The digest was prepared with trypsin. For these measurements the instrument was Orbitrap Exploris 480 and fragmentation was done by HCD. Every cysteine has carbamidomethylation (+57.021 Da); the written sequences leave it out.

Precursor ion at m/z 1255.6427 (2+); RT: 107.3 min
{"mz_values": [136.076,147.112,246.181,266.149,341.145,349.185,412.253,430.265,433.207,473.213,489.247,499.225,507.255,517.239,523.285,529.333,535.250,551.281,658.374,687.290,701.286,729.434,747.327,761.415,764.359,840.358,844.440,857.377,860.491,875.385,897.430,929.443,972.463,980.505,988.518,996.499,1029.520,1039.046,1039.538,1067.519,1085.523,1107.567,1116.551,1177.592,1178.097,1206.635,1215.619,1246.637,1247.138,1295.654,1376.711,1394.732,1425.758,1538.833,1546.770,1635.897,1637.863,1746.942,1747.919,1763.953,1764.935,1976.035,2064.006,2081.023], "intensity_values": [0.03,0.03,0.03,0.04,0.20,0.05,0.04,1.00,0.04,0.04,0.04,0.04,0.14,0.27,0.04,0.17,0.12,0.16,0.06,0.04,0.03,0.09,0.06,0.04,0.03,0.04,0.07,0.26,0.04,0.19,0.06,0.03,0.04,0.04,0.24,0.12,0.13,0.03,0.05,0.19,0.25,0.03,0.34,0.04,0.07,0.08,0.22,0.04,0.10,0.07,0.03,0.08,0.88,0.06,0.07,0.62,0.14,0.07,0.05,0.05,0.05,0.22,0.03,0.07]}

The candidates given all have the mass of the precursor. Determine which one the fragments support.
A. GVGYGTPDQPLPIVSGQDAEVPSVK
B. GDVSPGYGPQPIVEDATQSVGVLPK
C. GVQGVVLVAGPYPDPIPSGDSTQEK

A
Ion matches (b and y): 24 for A, 1 for B and 4 for C.

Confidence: firm, 99%
Peaks accounted for: 136.076 [immonium Y]; 147.112 [y1]; 246.181 [y2]; 341.145 [internal PDQ]; 412.253 [y4-H2O]; 430.265 [y4]; 507.255 [a6]; 517.239 [b6-H2O]; 529.333 [y5]; 535.250 [b6]; 551.281 [internal PDQPL]; 658.374 [y6]; 747.327 [b8]; 761.415 [y15-NH3++]; 844.440 [y8]; 857.377 [b9-H2O]; 875.385 [b9]; 988.518 [y19++]; 1029.520 [y10]; 1039.046 [y20++]; 1039.538 [y20++ 13C]; 1067.519 [b11-H2O]; 1085.523 [b11]; 1116.551 [y11]; 1177.592 [y23++]; 1178.097 [y23++ 13C]; 1215.619 [y12]; 1246.637 [prec-H2O++]; 1247.138 [prec-NH3++]; 1295.654 [b13]; 1376.711 [b14-H2O]; 1394.732 [b14]; 1425.758 [y14]; 1538.833 [y15]; 1635.897 [y16]; 1746.942 [y17-NH3]; 1763.953 [y17]; 1976.035 [y19]; 2064.006 [b21-NH3]; 2081.023 [b21]